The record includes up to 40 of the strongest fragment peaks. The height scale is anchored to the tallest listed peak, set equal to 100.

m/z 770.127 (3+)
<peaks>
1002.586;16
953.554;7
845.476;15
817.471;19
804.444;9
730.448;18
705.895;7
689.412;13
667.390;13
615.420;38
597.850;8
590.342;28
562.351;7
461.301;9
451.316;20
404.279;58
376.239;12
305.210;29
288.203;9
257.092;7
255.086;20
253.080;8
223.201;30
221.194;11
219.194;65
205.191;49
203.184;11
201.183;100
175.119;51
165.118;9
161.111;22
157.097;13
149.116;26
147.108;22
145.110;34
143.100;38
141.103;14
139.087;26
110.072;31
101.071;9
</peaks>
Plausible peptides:
1) (itraq8)-VGEVQITK(itraq8)DDTLLLR: very high
Molecular formula: C88[13C]14H178N26[15N]2O31
Calculated mass: 2307.3623 Da
Intensity explained: 34%
Cleavages seen: 10 of 14
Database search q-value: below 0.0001
Observed mass: 2307.359 Da
Peak assignments:
  175.12 y1
  288.20 y2
  615.42 y5
  730.45 y6
  845.48 y7
  404.28 b1
  461.30 b2
  590.34 b3
  689.41 b4
  817.47 b5
  1002.59 b13-NH3^2
  562.35 a3
  101.07 immonium Q
  305.21 intact tag

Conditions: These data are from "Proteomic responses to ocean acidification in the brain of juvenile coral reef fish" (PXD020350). Sample origin: Acanthochromis polyacanthus. Sample conditions: material: whole brain; time: juvenile, 5 weeks old; extract: protein, tryptic peptides, SCX fractionated; mixed channels: control and elevated CO2 (short-term, long-term, inter-generational) for sensitive and tolerant parental phenotypes. The digesting enzyme was trypsin. Spectra from Q Exactive HF.